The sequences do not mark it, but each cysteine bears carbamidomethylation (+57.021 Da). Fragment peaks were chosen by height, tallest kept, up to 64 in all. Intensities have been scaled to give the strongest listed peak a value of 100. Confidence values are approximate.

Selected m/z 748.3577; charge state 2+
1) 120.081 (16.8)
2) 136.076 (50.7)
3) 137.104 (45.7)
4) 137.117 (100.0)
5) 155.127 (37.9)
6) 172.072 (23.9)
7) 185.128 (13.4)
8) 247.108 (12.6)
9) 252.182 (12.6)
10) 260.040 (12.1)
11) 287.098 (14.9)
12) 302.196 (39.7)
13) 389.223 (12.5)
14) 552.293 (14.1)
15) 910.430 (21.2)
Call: NGDYK[Label:13C(6)15N(2)]ETQYSFK[Label:13C(6)15N(2)]
Assignment confidence: 0.99
Mods: a heavy SILAC label on K5 and a heavy SILAC label on K12
Formula: C54[13C]12H94N12[15N]4O23
Precursor error: +3.1 ppm
Bonds covered: 7 of 11
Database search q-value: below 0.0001
Observed mass: 1494.701 Da
Order not shown by the fragments: N1-G2, Y4-K5, E6-Q8
Ion assignments: 155.127: y1 | 302.196: y2 | 389.223: y3 | 552.293: y4 | 910.430: y7 | 172.072: b2 | 287.098: b3 | 137.117: y1-18 | 120.081: immonium F | 136.076: immonium Y

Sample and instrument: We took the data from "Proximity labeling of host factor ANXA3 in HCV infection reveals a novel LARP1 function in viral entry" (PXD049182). Experimental condition: organism: Homo sapiens; hepatitis C virus; strain: Huh7.5; material: cell lysate streptavidin pull-down; extract: biotinylated proteins, streptavidin enrichment, in-gel trypsin digest. Digestion: trypsin. Peptides were fragmented with HCD and the spectra were recorded on Q Exactive.